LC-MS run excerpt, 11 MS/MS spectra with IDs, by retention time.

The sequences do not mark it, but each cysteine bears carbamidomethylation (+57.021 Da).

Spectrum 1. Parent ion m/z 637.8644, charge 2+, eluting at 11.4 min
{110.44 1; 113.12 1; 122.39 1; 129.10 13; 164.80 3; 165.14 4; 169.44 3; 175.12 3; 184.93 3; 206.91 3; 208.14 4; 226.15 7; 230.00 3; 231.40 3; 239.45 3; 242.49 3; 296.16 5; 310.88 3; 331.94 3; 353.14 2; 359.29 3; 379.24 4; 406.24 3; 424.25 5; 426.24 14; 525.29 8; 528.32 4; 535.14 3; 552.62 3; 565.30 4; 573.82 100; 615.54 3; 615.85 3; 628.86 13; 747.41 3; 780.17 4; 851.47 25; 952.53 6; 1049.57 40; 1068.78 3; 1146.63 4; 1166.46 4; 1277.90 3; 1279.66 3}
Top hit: KPPTPPEKPQR, probability 0.99
Theoretical neutral mass: 1273.7143 Da | Neutral mass: 1273.714 Da | Residues the ladder does not order: P3-T4, P5-E7, K8-Q10
Peaks accounted for:
m/z 175.12: y1
m/z 528.32: y4
m/z 851.47: y7
m/z 426.24: y7^2
m/z 1049.57: y9
m/z 525.29: y9^2
m/z 1146.63: y10
m/z 573.82: y10^2
m/z 226.15: b2
m/z 424.25: b4
m/z 747.41: b7
m/z 565.30: y10-NH3^2
m/z 208.14: b2-H2O
m/z 406.24: b4-H2O
m/z 628.86: prec-H2O^2
m/z 296.16: int PPT

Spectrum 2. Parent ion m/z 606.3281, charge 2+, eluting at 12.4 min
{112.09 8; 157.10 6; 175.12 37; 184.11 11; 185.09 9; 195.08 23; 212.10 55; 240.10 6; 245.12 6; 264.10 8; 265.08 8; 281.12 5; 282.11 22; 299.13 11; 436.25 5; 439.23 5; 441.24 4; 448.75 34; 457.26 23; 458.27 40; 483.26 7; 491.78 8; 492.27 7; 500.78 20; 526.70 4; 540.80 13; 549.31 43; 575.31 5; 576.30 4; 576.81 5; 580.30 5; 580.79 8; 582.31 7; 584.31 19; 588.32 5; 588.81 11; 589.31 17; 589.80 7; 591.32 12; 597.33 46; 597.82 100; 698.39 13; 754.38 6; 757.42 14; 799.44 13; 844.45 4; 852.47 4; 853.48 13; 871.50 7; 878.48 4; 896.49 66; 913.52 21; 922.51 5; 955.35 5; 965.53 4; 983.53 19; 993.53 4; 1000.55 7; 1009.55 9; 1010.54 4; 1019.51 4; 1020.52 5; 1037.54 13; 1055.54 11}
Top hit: NPSPTTRPVSR, probability 0.99
Theoretical neutral mass: 1210.6418 Da | Neutral mass: 1210.642 Da | Residues the ladder does not order: P4-R7, P8-S10
Peaks accounted for:
m/z 175.12: y1
m/z 458.27: y4
m/z 913.52: y8
m/z 457.26: y8^2
m/z 1000.55: y9
m/z 500.78: y9^2
m/z 549.31: y10^2
m/z 212.10: b2
m/z 299.13: b3
m/z 754.38: b7
m/z 1037.54: b10
m/z 245.12: y2-NH3
m/z 441.24: y4-NH3
m/z 698.39: y6-NH3
m/z 799.44: y7-NH3
m/z 896.49: y8-NH3
m/z 448.75: y8-NH3^2
m/z 983.53: y9-NH3
m/z 491.78: y9-H2O^2
m/z 492.27: y9-NH3^2
m/z 540.80: y10-NH3^2
m/z 195.08: b2-NH3
m/z 281.12: b3-H2O
m/z 282.11: b3-NH3
m/z 184.11: a2
m/z 597.33: prec-H2O^2
m/z 597.82: prec-NH3^2
m/z 157.10: int PS-CO
m/z 185.09: int PS
m/z 112.09: imm. R-NH3

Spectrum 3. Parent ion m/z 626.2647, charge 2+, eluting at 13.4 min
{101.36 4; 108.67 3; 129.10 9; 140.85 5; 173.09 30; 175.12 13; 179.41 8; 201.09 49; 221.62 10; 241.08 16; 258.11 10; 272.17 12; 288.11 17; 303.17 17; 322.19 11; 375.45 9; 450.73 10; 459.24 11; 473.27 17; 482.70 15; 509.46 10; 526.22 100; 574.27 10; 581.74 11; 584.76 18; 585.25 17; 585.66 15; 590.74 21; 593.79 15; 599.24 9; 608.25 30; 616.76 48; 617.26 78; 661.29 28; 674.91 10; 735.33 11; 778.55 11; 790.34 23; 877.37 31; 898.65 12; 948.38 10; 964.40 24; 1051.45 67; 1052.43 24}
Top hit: AESSSESDHFR, probability 0.99
Theoretical neutral mass: 1250.5164 Da | Neutral mass: 1250.515 Da | Residues the ladder does not order: none
Peaks accounted for:
m/z 175.12: y1
m/z 322.19: y2
m/z 459.24: y3
m/z 574.27: y4
m/z 661.29: y5
m/z 790.34: y6
m/z 877.37: y7
m/z 964.40: y8
m/z 482.70: y8^2
m/z 1051.45: y9
m/z 526.22: y9^2
m/z 590.74: y10^2
m/z 201.09: b2
m/z 288.11: b3
m/z 581.74: y10-H2O^2
m/z 173.09: a2
m/z 617.26: prec-H2O^2

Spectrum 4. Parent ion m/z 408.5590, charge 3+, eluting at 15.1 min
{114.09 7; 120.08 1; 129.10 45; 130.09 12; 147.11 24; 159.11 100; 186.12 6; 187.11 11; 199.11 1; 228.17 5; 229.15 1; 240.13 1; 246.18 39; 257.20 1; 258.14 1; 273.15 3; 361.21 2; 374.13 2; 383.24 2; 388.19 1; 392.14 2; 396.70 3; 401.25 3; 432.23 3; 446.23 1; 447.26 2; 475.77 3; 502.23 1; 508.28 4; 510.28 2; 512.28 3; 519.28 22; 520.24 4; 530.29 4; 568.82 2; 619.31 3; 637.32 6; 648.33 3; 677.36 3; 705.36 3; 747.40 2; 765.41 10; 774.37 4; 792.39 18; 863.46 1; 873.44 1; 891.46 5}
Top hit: SVSGKKEFDVK, probability 0.99
Theoretical neutral mass: 1222.6558 Da | Neutral mass: 1222.655 Da | Residues the ladder does not order: none
Peaks accounted for:
m/z 147.11: y1
m/z 246.18: y2
m/z 361.21: y3
m/z 508.28: y4
m/z 637.32: y5
m/z 765.41: y6
m/z 447.26: y7^2
m/z 475.77: y8^2
m/z 519.28: y9^2
m/z 568.82: y10^2
m/z 187.11: b2
m/z 863.46: b8
m/z 432.23: b8^2
m/z 129.10: y1-H2O
m/z 130.09: y1-NH3
m/z 228.17: y2-H2O
m/z 229.15: y2-NH3
m/z 619.31: y5-H2O
m/z 747.40: y6-H2O
m/z 510.28: y9-H2O^2
m/z 159.11: a2
m/z 186.12: int GK
m/z 240.13: int KE-H2O
m/z 257.20: int KK
m/z 258.14: int KE
m/z 273.15: int SGK
m/z 374.13: int EFD-H2O
m/z 392.14: int EFD
m/z 401.25: int SGKK
m/z 520.24: int KEFD
m/z 120.08: imm. F

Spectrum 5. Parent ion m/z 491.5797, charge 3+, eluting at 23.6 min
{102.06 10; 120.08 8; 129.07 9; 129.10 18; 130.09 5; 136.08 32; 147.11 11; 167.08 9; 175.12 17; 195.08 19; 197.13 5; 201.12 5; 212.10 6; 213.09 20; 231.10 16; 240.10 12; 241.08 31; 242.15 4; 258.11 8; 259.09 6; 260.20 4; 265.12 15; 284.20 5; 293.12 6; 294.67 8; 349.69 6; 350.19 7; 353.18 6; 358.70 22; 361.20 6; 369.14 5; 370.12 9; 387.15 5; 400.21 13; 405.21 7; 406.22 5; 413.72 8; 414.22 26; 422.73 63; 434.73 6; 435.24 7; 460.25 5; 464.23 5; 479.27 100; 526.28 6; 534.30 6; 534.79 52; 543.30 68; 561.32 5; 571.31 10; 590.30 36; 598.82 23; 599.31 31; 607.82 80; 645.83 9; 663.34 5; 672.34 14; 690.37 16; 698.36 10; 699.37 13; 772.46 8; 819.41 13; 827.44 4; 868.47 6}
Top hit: EEEQLQQARWR, probability 0.99
Theoretical neutral mass: 1471.7168 Da | Neutral mass: 1471.717 Da | Residues the ladder does not order: A8-R9
Peaks accounted for:
m/z 175.12: y1
m/z 361.20: y2
m/z 294.67: y4^2
m/z 358.70: y5^2
m/z 422.73: y6^2
m/z 479.27: y7^2
m/z 543.30: y8^2
m/z 607.82: y9^2
m/z 672.34: y10^2
m/z 259.09: b2
m/z 571.31: y4-NH3
m/z 699.37: y5-NH3
m/z 350.19: y5-NH3^2
m/z 414.22: y6-NH3^2
m/z 534.79: y8-NH3^2
m/z 598.82: y9-H2O^2
m/z 599.31: y9-NH3^2
m/z 663.34: y10-H2O^2
m/z 241.08: b2-H2O
m/z 370.12: b3-H2O
m/z 102.06: a1
m/z 231.10: a2
m/z 240.10: int EQ-H2O
m/z 242.15: int QL
m/z 258.11: int EQ
m/z 369.14: int EEQ-H2O
m/z 387.15: int EEQ

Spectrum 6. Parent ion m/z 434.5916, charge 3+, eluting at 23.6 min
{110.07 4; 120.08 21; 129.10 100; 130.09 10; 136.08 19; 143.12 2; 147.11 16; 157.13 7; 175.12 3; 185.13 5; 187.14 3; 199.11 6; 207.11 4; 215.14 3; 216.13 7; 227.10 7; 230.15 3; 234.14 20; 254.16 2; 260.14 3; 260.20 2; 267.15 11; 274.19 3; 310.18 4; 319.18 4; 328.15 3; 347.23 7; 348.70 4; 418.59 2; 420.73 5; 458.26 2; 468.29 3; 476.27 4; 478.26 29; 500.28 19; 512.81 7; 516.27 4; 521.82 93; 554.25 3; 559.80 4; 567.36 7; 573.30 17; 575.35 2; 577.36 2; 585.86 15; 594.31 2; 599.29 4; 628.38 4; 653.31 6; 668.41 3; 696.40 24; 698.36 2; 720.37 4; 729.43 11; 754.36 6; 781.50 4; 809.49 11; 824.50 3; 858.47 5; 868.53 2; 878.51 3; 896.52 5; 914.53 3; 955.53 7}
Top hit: MKPRTLVELSK, probability 0.99
Theoretical neutral mass: 1300.7537 Da | Neutral mass: 1300.753 Da | Residues the ladder does not order: P3-L6
Peaks accounted for:
m/z 147.11: y1
m/z 234.14: y2
m/z 347.23: y3
m/z 476.27: y4
m/z 575.35: y5
m/z 521.82: y9^2
m/z 585.86: y10^2
m/z 260.14: b2
m/z 129.10: y1-H2O
m/z 130.09: y1-NH3
m/z 216.13: y2-H2O
m/z 458.26: y4-H2O
m/z 512.81: y9-H2O^2
m/z 577.36: y10-NH3^2
m/z 468.29: int PRTL
m/z 567.36: int PRTLV
m/z 696.40: int PRTLVE
Probable co-eluting peptide: LAYPETKPEVR, 3+, precursor 434.91. Ions: y1 175.12, b2 185.13, y2 274.19, y4 500.28, y5 628.38, y6 729.43, y7 858.47

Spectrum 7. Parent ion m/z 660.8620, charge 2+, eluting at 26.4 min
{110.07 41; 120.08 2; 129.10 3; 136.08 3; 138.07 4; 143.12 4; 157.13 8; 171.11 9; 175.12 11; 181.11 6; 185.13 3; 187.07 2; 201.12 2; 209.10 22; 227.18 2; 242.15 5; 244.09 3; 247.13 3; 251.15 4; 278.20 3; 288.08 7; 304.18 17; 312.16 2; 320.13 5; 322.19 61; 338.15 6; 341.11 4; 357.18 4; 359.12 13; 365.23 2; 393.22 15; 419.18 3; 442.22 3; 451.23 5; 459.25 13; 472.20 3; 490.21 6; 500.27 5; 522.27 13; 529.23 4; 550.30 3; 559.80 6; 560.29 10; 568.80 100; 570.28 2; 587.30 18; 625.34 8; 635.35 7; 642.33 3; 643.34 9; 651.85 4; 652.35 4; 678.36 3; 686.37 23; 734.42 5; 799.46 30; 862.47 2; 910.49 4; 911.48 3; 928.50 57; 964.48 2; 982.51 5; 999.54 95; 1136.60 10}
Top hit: ALHAELVQHFR, probability 0.99
Theoretical neutral mass: 1319.7099 Da | Neutral mass: 1319.709 Da | Residues the ladder does not order: none
Peaks accounted for:
m/z 175.12: y1
m/z 459.25: y3
m/z 587.30: y4
m/z 686.37: y5
m/z 799.46: y6
m/z 928.50: y7
m/z 1136.60: y9
m/z 568.80: y9^2
m/z 625.34: y10^2
m/z 185.13: b2
m/z 322.19: b3
m/z 393.22: b4
m/z 522.27: b5
m/z 635.35: b6
m/z 734.42: b7
m/z 862.47: b8
m/z 999.54: b9
m/z 500.27: b9^2
m/z 442.22: y3-NH3
m/z 570.28: y4-NH3
m/z 910.49: y7-H2O
m/z 911.48: y7-NH3
m/z 559.80: y9-H2O^2
m/z 560.29: y9-NH3^2
m/z 304.18: b3-H2O
m/z 982.51: b9-NH3
m/z 157.13: a2
m/z 365.23: a4
m/z 651.85: prec-H2O^2
m/z 652.35: prec-NH3^2
m/z 181.11: int HA-CO
m/z 209.10: int HA
m/z 251.15: int LH
m/z 320.13: int HAE-H2O
m/z 338.15: int HAE
m/z 451.23: int LHAE
m/z 110.07: imm. H
m/z 120.08: imm. F

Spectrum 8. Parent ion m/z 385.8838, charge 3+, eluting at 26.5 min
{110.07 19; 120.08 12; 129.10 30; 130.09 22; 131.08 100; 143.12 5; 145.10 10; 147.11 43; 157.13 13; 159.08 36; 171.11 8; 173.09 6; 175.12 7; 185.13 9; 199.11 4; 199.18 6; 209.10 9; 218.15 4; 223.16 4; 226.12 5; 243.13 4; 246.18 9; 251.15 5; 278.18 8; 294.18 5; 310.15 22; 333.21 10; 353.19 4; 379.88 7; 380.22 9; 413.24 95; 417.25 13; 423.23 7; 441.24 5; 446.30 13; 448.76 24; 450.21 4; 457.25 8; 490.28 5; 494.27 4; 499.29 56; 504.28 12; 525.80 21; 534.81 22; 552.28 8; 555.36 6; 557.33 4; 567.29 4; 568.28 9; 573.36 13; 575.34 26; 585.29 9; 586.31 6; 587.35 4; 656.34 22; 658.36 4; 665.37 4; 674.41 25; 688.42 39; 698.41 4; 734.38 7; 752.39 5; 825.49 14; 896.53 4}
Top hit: SATAHIEISVK, probability 0.99
Theoretical neutral mass: 1154.6295 Da | Neutral mass: 1154.630 Da | Residues the ladder does not order: none
Peaks accounted for:
m/z 147.11: y1
m/z 246.18: y2
m/z 333.21: y3
m/z 446.30: y4
m/z 575.34: y5
m/z 688.42: y6
m/z 825.49: y7
m/z 413.24: y7^2
m/z 896.53: y8
m/z 448.76: y8^2
m/z 499.29: y9^2
m/z 534.81: y10^2
m/z 159.08: b2
m/z 129.10: y1-H2O
m/z 130.09: y1-NH3
m/z 557.33: y5-H2O
m/z 490.28: y9-H2O^2
m/z 525.80: y10-H2O^2
m/z 450.21: b5-H2O
m/z 131.08: a2
m/z 379.88: prec-H2O^3
m/z 145.10: int AT-CO
m/z 173.09: int AT
m/z 209.10: int AH
m/z 223.16: int HI-CO
m/z 243.13: int IE
m/z 251.15: int HI
m/z 310.15: int TAH
m/z 423.23: int TAHI
m/z 110.07: imm. H
m/z 380.22: prec-H2O^3 isotope

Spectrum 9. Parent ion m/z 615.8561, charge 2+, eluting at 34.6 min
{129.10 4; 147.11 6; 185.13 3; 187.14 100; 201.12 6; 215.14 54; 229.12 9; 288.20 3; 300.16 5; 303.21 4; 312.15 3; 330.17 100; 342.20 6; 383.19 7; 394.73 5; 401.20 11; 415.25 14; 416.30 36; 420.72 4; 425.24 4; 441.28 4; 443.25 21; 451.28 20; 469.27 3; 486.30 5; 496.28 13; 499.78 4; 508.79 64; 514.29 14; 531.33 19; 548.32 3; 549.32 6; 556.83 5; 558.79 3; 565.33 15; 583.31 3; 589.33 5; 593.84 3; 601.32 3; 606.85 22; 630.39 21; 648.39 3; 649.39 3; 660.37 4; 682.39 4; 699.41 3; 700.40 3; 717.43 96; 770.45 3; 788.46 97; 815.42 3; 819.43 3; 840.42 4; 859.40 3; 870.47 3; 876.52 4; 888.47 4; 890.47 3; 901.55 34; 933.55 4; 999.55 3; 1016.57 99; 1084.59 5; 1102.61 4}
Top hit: TLDLASVDLRK, probability 0.99
Theoretical neutral mass: 1229.6980 Da | Neutral mass: 1229.698 Da | Residues the ladder does not order: none
Peaks accounted for:
m/z 147.11: y1
m/z 303.21: y2
m/z 416.30: y3
m/z 531.33: y4
m/z 630.39: y5
m/z 717.43: y6
m/z 788.46: y7
m/z 394.73: y7^2
m/z 901.55: y8
m/z 451.28: y8^2
m/z 1016.57: y9
m/z 508.79: y9^2
m/z 565.33: y10^2
m/z 215.14: b2
m/z 330.17: b3
m/z 443.25: b4
m/z 514.29: b5
m/z 601.32: b6
m/z 815.42: b8
m/z 1084.59: b10
m/z 129.10: y1-H2O
m/z 699.41: y6-H2O
m/z 770.45: y7-H2O
m/z 999.55: y9-NH3
m/z 499.78: y9-H2O^2
m/z 312.15: b3-H2O
m/z 425.24: b4-H2O
m/z 496.28: b5-H2O
m/z 583.31: b6-H2O
m/z 187.14: a2
m/z 415.25: a4
m/z 486.30: a5
m/z 606.85: prec-H2O^2
m/z 185.13: int LA
m/z 201.12: int LD-CO
m/z 229.12: int LD
m/z 300.16: int DLA
m/z 342.20: int LDL

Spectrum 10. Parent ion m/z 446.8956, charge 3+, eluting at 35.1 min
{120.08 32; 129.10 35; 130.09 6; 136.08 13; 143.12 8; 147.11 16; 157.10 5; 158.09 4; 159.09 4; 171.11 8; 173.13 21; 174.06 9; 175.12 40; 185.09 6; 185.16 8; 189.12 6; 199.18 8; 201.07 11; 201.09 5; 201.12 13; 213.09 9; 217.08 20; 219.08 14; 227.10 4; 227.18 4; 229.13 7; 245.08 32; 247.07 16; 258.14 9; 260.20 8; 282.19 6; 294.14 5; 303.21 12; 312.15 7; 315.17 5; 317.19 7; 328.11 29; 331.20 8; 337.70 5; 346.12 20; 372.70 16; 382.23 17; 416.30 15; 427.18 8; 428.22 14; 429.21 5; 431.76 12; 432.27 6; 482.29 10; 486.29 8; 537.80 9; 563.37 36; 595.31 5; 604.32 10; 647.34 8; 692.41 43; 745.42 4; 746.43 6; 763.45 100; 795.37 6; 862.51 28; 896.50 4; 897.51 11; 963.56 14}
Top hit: MDETVAEFIKR, probability 0.99
Theoretical neutral mass: 1337.6649 Da | Neutral mass: 1337.665 Da | Residues the ladder does not order: none
Peaks accounted for:
m/z 175.12: y1
m/z 303.21: y2
m/z 416.30: y3
m/z 563.37: y4
m/z 282.19: y4^2
m/z 692.41: y5
m/z 763.45: y6
m/z 382.23: y6^2
m/z 862.51: y7
m/z 431.76: y7^2
m/z 963.56: y8
m/z 482.29: y8^2
m/z 604.32: y10^2
m/z 247.07: b2
m/z 158.09: y1-NH3
m/z 337.70: y5-H2O^2
m/z 537.80: y9-H2O^2
m/z 595.31: y10-H2O^2
m/z 219.08: a2
m/z 143.12: int VA-CO
m/z 171.11: int VA
m/z 173.13: int TV-CO
m/z 201.09: int AE
m/z 201.12: int TV
m/z 217.08: int DE-CO
m/z 245.08: int DE
m/z 328.11: int DET-H2O
m/z 346.12: int DET
m/z 120.08: imm. F

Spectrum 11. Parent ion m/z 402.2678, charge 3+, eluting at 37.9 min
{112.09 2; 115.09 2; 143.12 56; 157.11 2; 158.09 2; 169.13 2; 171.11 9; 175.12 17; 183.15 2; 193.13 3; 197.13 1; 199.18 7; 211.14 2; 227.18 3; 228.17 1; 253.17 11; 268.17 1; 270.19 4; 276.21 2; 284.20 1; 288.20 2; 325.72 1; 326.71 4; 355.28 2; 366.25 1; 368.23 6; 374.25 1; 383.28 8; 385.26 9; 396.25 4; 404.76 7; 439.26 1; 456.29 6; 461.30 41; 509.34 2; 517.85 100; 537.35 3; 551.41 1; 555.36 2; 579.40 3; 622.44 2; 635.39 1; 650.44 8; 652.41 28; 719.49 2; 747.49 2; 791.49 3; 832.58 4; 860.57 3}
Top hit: GLLLRPVAPLR, probability 0.99
Theoretical neutral mass: 1203.7816 Da | Neutral mass: 1203.782 Da | Residues the ladder does not order: G1-L2
Peaks accounted for:
m/z 175.12: y1
m/z 288.20: y2
m/z 385.26: y3
m/z 193.13: y3^2
m/z 456.29: y4
m/z 555.36: y5
m/z 652.41: y6
m/z 326.71: y6^2
m/z 404.76: y7^2
m/z 461.30: y8^2
m/z 517.85: y9^2
m/z 171.11: b2
m/z 284.20: b3
m/z 650.44: b6
m/z 325.72: b6^2
m/z 157.11: y1-H2O
m/z 158.09: y1-NH3
m/z 270.19: y2-H2O
m/z 368.23: y3-NH3
m/z 439.26: y4-NH3
m/z 635.39: y6-NH3
m/z 791.49: y7-NH3
m/z 396.25: y7-NH3^2
m/z 366.25: b7-H2O^2
m/z 143.12: a2
m/z 622.44: a6
m/z 169.13: int PV-CO
m/z 183.15: int PL-CO
m/z 197.13: int PV
m/z 199.18: int LL-CO
m/z 211.14: int PL
m/z 227.18: int LL
m/z 268.17: int PVA
m/z 383.28: int LLR
m/z 112.09: imm. R-NH3

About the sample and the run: Sample conditions: run type: standard. Fragmentation by HCD. The peptides are synthetic standards.